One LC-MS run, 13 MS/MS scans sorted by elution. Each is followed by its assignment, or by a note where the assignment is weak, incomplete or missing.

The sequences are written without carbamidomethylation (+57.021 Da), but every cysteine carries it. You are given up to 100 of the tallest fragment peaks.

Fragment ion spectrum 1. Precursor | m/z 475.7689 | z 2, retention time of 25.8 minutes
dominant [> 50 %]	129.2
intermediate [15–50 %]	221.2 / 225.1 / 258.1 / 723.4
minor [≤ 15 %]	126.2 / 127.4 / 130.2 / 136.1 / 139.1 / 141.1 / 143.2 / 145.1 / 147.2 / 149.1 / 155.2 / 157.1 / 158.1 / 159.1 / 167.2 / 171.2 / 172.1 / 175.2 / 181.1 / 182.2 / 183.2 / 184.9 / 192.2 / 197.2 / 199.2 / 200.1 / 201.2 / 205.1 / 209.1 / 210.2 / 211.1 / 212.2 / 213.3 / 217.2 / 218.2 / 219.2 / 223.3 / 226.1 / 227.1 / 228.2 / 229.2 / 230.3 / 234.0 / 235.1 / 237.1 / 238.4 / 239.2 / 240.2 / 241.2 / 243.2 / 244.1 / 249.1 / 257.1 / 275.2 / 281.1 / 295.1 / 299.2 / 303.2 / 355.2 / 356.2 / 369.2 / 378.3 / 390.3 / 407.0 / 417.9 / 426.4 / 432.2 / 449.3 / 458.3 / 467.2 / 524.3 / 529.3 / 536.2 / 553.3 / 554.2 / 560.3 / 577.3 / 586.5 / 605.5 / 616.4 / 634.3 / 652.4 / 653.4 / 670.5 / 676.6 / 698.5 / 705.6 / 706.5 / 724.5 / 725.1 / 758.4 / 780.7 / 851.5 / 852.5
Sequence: VKAVYDQK
Confidence: 98%
Mods: none; Share of listed intensity explained: 48%; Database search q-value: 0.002
Fragment matches:
* 129.2 = y1-H2O+
* 136.1 = immonium Y
* 147.2 = y1+
* 228.2 = b2+
* 257.1 = y2-H2O+
* 258.1 = y2-NH3+
* 275.2 = y2+
* 299.2 = b3+
* 390.3 = y3+
* 553.3 = y4+
* 554.2 = y4+ isotope
* 652.4 = y5+
* 653.4 = y5+ isotope
* 706.5 = y6-NH3+
* 723.4 = y6+
* 724.5 = y6+ isotope

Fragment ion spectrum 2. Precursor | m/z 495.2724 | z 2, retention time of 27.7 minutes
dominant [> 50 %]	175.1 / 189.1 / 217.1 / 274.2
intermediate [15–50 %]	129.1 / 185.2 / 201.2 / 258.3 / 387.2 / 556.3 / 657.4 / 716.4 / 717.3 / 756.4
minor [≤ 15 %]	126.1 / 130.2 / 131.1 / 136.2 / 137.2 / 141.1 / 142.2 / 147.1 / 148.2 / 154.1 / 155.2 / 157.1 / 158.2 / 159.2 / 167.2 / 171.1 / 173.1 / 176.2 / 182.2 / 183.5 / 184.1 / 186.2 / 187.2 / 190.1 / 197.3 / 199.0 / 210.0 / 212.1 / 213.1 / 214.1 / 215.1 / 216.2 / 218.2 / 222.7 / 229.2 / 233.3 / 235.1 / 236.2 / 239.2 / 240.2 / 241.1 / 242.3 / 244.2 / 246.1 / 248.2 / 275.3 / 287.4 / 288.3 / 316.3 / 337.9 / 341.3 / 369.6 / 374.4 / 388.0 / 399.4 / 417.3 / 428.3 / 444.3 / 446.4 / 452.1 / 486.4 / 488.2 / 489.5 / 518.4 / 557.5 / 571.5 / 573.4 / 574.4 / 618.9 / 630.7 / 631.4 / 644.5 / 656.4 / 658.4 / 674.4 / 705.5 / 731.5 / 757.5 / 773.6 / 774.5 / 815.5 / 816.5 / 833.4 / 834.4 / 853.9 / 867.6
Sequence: SEVTELRR
Confidence: 80%
Fragment matches:
* 157.1 = y1-H2O+
* 175.1 = y1+
* 189.1 = a2+
* 217.1 = b2+
* 288.3 = a3+
* 316.3 = b3+
* 387.2 = y6++
* 417.3 = b4+
* 444.3 = y3+
* 486.4 = precursor-H2O++
* 556.3 = y4-NH3+
* 557.5 = y4-NH3+ isotope
* 573.4 = y4+
* 656.4 = y5-H2O+
* 657.4 = y5-NH3+
* 658.4 = y5-NH3+ isotope
* 674.4 = y5+
* 773.6 = y6+
* 815.5 = b7+

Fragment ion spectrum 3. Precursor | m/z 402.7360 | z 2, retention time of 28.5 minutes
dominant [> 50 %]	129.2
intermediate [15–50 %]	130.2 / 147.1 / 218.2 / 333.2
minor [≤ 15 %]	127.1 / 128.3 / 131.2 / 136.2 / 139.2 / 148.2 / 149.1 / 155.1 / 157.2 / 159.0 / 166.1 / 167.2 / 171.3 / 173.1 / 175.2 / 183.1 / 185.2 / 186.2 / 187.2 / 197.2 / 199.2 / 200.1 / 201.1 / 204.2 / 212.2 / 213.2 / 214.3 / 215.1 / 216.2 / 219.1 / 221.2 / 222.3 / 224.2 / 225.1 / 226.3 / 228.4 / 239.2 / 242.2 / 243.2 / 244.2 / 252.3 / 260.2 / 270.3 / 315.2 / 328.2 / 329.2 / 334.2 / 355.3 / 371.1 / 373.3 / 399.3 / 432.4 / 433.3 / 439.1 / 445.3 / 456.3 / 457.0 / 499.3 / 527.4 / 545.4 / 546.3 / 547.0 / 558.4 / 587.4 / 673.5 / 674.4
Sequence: unassigned

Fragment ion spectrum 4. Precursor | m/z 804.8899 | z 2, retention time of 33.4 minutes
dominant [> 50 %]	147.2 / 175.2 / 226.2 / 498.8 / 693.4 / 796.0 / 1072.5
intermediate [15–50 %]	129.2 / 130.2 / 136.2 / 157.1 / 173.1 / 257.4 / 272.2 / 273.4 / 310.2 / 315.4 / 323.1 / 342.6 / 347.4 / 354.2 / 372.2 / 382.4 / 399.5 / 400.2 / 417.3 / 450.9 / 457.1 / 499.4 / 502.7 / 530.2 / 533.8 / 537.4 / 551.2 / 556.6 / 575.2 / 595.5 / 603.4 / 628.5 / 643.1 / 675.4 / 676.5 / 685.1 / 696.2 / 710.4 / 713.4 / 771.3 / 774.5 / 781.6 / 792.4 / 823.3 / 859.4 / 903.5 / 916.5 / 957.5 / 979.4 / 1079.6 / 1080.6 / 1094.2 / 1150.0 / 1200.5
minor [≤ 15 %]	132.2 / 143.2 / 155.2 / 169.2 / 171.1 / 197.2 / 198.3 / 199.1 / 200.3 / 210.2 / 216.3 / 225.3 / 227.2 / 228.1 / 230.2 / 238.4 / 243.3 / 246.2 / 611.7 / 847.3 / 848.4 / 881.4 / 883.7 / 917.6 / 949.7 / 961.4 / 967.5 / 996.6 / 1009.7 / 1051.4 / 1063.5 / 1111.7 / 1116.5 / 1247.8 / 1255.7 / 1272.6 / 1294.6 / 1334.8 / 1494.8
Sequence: unidentified

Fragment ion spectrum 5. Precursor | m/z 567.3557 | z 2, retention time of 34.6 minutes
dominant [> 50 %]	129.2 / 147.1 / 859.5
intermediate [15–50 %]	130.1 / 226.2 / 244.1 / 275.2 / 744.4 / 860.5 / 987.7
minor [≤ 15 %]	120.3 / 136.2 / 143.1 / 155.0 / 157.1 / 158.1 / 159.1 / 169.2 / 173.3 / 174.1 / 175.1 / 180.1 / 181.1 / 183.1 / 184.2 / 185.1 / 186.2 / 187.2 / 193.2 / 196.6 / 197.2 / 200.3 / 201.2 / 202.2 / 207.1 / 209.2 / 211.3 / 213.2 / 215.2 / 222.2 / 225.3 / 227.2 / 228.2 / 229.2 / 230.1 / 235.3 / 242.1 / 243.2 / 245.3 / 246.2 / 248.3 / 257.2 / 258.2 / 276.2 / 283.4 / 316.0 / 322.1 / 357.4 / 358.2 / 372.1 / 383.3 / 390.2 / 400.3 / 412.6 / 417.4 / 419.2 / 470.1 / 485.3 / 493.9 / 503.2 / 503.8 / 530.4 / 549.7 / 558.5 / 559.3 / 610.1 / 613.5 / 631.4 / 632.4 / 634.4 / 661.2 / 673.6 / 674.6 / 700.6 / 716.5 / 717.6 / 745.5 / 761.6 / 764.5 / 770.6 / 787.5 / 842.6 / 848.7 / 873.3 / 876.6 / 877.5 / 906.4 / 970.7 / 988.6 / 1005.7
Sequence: no peptide assigned

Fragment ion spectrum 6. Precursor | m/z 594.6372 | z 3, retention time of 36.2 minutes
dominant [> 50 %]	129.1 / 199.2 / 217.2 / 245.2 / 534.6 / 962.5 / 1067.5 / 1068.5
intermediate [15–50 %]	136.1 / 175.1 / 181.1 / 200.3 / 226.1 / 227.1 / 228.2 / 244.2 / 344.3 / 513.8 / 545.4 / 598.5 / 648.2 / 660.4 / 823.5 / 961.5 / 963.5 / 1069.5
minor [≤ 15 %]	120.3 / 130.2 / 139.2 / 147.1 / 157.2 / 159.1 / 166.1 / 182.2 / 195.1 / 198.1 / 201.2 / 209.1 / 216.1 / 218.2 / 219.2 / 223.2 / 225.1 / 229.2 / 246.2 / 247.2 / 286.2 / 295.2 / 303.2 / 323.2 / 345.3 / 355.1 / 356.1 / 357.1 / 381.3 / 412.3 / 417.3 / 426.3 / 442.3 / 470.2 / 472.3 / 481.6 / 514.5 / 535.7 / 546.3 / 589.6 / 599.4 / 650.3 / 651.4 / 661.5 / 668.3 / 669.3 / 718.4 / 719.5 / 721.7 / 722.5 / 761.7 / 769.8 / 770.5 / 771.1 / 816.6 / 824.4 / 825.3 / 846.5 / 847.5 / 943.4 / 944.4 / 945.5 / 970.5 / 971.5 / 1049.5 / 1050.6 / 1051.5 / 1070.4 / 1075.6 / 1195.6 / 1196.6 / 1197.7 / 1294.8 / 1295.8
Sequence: no reliable match

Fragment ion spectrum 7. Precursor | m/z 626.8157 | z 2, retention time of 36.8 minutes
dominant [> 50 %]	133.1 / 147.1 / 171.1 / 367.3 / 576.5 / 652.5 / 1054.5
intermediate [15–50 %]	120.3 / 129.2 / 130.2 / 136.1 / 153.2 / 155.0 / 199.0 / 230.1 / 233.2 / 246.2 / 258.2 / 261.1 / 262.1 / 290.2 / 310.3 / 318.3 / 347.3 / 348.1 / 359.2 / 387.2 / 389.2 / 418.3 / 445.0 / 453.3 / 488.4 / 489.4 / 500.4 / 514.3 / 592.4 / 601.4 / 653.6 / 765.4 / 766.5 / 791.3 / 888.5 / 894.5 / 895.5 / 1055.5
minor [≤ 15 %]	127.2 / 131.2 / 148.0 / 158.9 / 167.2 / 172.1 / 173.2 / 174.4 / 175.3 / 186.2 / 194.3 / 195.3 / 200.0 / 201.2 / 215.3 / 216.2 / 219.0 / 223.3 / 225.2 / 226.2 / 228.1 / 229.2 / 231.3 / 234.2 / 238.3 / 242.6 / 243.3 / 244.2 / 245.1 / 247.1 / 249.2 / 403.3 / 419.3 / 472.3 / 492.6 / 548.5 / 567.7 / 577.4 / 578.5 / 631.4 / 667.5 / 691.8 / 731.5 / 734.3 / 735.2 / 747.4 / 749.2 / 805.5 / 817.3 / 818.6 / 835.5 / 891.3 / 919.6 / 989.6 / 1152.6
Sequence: none found

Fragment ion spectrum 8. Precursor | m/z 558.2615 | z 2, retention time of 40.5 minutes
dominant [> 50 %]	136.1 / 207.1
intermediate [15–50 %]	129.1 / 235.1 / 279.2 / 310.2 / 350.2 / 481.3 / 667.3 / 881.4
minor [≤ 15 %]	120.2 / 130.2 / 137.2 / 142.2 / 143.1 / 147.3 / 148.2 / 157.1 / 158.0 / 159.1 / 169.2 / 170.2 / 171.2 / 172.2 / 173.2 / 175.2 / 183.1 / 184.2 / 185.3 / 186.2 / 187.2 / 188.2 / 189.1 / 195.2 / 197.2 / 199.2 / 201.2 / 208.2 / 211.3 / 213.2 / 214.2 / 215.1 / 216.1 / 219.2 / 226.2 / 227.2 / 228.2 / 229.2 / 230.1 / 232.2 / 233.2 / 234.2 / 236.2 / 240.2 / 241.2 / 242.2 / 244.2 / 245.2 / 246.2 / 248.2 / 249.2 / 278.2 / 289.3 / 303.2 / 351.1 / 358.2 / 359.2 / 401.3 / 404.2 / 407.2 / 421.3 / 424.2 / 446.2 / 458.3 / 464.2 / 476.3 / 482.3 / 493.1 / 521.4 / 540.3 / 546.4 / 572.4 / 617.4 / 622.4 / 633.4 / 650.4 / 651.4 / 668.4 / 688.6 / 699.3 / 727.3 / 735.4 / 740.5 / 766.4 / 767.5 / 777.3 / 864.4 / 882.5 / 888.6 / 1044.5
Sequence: unknown

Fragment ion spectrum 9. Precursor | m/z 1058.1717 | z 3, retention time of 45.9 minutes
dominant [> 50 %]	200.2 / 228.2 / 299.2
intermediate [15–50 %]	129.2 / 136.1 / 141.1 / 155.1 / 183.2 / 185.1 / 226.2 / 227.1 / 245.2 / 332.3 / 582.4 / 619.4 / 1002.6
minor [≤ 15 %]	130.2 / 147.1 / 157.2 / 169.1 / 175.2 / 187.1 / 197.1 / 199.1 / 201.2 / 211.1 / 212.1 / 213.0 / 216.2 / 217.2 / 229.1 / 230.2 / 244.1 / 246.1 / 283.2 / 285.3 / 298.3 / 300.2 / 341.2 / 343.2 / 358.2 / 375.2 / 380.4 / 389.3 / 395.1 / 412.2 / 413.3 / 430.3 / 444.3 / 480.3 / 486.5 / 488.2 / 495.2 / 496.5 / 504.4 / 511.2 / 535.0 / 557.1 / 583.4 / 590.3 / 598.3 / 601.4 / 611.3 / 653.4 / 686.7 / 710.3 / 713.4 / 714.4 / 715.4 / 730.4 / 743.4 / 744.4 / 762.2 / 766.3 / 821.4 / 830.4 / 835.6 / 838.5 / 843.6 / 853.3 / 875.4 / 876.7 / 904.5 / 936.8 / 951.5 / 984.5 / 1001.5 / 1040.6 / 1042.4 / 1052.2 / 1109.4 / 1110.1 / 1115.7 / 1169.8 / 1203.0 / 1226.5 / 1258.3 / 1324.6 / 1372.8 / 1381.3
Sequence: no peptide assigned

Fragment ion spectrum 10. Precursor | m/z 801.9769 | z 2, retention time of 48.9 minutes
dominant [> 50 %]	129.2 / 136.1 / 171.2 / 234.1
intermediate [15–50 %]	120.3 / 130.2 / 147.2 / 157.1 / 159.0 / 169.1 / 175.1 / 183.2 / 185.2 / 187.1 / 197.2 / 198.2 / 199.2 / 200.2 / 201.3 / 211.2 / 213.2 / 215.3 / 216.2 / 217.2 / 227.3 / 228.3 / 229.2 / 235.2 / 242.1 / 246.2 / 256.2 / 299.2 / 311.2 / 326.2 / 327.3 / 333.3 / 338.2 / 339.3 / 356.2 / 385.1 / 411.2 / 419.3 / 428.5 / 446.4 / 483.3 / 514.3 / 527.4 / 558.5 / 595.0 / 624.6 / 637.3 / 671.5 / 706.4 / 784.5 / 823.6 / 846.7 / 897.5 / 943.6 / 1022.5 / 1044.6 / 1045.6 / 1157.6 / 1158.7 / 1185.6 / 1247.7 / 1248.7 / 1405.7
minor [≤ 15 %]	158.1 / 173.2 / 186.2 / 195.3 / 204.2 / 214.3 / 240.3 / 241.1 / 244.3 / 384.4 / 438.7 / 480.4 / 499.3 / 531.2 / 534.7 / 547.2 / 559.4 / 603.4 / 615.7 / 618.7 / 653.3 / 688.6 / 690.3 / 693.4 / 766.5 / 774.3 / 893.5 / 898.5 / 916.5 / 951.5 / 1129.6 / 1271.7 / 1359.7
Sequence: no peptide assigned

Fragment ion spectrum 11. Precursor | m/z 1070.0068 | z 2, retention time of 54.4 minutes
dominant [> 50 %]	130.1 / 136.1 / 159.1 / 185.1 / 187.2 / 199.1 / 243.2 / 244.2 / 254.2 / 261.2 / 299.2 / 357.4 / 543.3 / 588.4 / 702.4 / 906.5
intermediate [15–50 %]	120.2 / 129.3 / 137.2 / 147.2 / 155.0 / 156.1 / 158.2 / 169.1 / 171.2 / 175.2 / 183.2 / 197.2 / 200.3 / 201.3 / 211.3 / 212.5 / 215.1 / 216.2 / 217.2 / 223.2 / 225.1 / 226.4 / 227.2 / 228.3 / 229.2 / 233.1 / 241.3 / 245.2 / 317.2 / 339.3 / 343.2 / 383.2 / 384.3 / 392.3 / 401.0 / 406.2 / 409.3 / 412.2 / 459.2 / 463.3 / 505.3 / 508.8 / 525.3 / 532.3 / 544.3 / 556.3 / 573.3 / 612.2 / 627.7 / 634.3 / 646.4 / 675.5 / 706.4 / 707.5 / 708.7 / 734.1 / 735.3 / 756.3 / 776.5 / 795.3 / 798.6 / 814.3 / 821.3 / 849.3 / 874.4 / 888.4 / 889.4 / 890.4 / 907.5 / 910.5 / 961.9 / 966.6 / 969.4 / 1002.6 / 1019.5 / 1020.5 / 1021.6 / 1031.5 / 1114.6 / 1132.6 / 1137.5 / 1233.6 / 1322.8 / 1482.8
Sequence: unassigned

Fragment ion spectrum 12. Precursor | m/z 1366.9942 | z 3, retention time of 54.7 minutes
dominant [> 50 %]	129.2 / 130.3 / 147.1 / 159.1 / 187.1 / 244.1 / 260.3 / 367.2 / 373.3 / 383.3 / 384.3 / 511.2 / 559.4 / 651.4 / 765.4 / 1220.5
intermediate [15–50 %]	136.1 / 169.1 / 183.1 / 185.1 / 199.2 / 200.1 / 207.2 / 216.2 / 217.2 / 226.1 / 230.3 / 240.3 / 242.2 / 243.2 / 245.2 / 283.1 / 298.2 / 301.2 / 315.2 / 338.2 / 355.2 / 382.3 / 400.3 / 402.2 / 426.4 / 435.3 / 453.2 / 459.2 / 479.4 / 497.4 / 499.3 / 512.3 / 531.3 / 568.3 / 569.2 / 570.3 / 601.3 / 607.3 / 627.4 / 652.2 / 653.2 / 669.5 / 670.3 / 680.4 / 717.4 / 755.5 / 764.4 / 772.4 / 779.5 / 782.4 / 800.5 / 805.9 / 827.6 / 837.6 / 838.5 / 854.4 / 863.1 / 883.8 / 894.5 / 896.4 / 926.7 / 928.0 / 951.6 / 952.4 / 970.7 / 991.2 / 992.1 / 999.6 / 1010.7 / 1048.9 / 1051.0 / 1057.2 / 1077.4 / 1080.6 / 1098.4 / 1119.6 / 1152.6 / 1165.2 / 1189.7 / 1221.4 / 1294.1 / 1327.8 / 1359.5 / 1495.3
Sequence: no reliable match

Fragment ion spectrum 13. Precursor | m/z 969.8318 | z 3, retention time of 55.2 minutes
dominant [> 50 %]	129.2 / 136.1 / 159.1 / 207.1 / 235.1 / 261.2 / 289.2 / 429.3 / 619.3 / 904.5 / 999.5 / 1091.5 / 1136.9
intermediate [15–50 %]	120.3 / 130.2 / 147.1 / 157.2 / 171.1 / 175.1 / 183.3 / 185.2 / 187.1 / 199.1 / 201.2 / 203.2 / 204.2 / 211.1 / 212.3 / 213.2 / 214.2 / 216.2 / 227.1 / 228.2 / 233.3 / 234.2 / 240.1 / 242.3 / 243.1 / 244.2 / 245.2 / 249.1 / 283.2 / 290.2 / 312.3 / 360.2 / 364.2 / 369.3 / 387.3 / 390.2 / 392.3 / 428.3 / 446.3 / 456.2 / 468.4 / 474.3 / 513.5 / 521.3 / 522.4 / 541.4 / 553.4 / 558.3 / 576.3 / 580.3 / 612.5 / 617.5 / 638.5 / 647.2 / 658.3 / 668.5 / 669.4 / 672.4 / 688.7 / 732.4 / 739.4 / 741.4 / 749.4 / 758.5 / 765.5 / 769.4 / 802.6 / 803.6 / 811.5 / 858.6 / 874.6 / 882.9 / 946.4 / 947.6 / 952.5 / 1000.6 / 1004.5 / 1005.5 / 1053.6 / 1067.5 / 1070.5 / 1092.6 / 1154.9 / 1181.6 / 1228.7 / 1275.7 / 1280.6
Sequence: unassigned

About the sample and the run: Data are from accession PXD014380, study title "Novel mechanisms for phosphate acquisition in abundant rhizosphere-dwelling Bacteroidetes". The biological material was derived from Flavobacterium sp. 316. Experimental condition: strain: DSM2064 (UW101); treatment: phosphate replete; dose: 1.4 mM KH2PO4; medium: Minimal A medium with glucose. The enzyme used for digestion was trypsin. Spectra from Orbitrap Fusion ETD. Fragment m/z values are accurate only to about 0.5.